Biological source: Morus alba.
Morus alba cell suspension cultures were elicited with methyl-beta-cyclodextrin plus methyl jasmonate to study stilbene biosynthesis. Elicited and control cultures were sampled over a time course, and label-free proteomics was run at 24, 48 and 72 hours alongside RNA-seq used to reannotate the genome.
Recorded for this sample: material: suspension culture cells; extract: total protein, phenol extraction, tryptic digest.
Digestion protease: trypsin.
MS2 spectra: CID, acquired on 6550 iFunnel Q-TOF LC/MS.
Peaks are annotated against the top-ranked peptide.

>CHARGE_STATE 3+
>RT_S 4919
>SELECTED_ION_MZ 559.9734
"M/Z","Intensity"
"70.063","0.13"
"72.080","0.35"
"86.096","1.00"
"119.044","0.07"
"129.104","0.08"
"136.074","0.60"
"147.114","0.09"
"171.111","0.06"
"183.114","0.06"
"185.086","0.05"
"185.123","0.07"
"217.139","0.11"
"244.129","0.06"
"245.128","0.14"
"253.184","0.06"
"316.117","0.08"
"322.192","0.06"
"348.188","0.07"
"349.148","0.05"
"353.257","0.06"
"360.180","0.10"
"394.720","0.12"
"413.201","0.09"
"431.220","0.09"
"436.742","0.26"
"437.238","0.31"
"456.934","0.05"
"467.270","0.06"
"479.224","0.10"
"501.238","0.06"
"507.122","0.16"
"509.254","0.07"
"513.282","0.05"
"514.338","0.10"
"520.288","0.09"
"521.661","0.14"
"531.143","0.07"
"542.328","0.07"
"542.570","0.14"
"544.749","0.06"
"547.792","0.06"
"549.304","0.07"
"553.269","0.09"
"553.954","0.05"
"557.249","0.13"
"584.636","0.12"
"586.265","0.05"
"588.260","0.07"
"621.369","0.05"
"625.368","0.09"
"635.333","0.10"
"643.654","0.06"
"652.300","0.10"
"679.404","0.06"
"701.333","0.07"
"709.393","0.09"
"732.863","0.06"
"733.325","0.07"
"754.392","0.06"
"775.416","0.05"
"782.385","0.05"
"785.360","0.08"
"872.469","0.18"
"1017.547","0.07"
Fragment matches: {"147.11": "y1", "775.42": "y7", "872.47": "y8", "436.74": "y8++", "245.13": "b2", "542.33": "b5", "625.37": "b6-H2O", "217.14": "a2", "514.34": "a5", "413.20": "int PSVE", "70.06": "immonium P", "72.08": "immonium V", "86.10": "immonium L/I", "136.07": "immonium Y"}
Top hit: LMALLTYPSVEEAIK
Certainty: 0.90
Mods: none
Formula: C77H128N16O23S
Source protein: chorismate mutase (L484_020959, W9QTD0)
Position in protein: 220-234